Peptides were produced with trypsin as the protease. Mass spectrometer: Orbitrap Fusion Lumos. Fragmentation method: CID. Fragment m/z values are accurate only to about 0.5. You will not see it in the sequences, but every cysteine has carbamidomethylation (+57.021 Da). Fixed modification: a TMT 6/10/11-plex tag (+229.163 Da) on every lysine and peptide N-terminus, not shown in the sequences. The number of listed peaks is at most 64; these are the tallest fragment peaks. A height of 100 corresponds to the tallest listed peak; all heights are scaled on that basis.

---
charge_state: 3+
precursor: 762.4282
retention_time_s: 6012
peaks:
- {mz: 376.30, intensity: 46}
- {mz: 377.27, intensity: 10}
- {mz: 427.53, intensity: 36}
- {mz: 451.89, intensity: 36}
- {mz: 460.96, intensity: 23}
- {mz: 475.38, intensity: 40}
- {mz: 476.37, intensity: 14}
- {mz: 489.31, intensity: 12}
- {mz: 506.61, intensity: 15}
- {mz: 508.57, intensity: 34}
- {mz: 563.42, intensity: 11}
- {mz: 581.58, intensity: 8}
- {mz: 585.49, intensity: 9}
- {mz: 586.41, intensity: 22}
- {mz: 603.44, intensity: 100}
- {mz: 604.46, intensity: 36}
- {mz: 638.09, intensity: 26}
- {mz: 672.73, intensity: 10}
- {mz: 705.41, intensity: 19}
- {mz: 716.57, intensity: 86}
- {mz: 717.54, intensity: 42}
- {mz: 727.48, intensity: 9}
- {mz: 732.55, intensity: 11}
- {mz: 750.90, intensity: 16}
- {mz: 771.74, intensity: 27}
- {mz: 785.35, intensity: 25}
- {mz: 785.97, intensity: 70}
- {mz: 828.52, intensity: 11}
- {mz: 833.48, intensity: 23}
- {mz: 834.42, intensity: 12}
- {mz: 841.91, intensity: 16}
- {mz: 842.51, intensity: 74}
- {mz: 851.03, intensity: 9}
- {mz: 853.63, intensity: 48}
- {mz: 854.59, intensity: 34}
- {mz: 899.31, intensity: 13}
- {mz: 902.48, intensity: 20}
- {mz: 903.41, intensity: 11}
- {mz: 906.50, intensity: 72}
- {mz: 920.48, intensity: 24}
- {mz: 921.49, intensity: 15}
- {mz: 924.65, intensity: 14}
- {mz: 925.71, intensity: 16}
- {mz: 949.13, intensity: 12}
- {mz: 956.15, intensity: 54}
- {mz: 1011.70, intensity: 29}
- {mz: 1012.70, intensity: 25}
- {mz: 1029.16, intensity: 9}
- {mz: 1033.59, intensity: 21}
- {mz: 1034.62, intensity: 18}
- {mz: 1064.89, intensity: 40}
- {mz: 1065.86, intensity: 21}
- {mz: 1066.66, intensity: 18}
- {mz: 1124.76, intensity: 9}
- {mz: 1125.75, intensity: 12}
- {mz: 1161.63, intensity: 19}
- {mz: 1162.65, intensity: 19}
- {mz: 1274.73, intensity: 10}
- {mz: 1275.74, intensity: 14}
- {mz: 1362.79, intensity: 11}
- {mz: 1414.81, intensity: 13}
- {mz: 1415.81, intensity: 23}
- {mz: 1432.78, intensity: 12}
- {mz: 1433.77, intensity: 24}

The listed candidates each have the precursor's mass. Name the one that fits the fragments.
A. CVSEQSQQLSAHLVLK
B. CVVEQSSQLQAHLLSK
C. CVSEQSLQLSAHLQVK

Selected: C, CVSEQSLQLSAHLQVK.

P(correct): 0.99
Peak labels: 376.30 -> y1, 475.38 -> y2, 603.44 -> y3, 716.57 -> y4, 853.63 -> y5, 427.53 -> y5^2, 924.65 -> y6, 1011.70 -> y7, 1124.76 -> y8, 899.31 -> y14^2, 489.31 -> b2, 705.41 -> b4, 833.48 -> b5, 920.48 -> b6, 1033.59 -> b7, 1161.63 -> b8, 581.58 -> b8^2, 1274.73 -> b9, 638.09 -> b9^2, 1432.78 -> b11, 785.35 -> b12^2, 841.91 -> b13^2, 586.41 -> y3-NH3, 902.48 -> b6-H2O, 1414.81 -> b11-H2O, 377.27 -> y1 iso1, 476.37 -> y2 iso1, 604.46 -> y3 iso1, 717.54 -> y4 iso1, 834.42 -> b5 iso1, 854.59 -> y5 iso1, 921.49 -> b6 iso1